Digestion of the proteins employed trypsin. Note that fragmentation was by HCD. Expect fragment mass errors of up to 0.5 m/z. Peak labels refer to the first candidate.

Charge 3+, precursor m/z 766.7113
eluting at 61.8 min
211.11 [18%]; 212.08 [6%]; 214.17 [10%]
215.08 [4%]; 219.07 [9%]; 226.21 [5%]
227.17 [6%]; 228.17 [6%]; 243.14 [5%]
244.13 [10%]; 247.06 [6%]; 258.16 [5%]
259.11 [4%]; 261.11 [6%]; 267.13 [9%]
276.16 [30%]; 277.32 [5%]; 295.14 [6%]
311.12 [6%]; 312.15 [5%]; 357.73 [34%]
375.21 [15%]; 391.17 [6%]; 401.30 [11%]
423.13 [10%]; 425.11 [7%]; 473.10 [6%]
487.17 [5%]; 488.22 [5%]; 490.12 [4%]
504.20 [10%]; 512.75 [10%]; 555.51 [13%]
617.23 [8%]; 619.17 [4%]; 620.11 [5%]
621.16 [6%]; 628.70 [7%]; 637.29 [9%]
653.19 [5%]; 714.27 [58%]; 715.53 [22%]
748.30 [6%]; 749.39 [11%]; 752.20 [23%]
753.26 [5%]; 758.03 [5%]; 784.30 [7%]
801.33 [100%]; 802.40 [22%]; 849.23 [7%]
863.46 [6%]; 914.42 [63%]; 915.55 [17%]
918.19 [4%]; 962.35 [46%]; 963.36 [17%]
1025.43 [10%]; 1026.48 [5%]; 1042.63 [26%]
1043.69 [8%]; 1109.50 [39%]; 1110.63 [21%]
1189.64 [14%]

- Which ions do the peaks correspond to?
  375.21 [y3+ +AER] | 504.20 [y4+ +E] | 617.23 [y5+ +L] | 714.27 [y6+ +P] | 357.73 [y6++] | 801.33 [y7+ +S] | 401.30 [y7++] | 914.42 [y8+ +I] | 1042.63 [y9+ +Q] | 1189.64 [y10+ +F] | 247.06 [b2+ +DM] | 490.12 [b4+ +DK] | 637.29 [b5+ +F] | 752.20 [b6+ +D] | 849.23 [b7+ +P] | 425.11 [b7++] | 1109.50 [b9+ +LF] | 555.51 [b9++] | 628.70 [b10++ +F] | 749.39 [b12++ +QI] | 487.17 [y4-NH3+] | 1025.43 [y9-NH3+] | 512.75 [y9-H2O++] | 473.10 [b4-NH3+] | 619.17 [b5-H2O+] | 219.07 [a2+] | 962.35 [b8+ or b16++] | 753.26 [b6+ isotope] | 802.40 [y7+ isotope] | 915.55 [y8+ isotope] | 1043.69 [y9+ isotope] | 1110.63 [b9+ isotope]

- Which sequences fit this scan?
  {"DMDKFDPLFFQISPLEAER": 0.99}

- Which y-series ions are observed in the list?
  y3, y4, y5, y6, y7, y8, y9 and y10.

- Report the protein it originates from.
  Polyketide synthase PksM (pksM, P40872), residues 2385 to 2403.

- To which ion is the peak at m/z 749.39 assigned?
  m/z 749.39 is b12++: the first 12 residues (DMDKFDPLFFQI), charge 2+.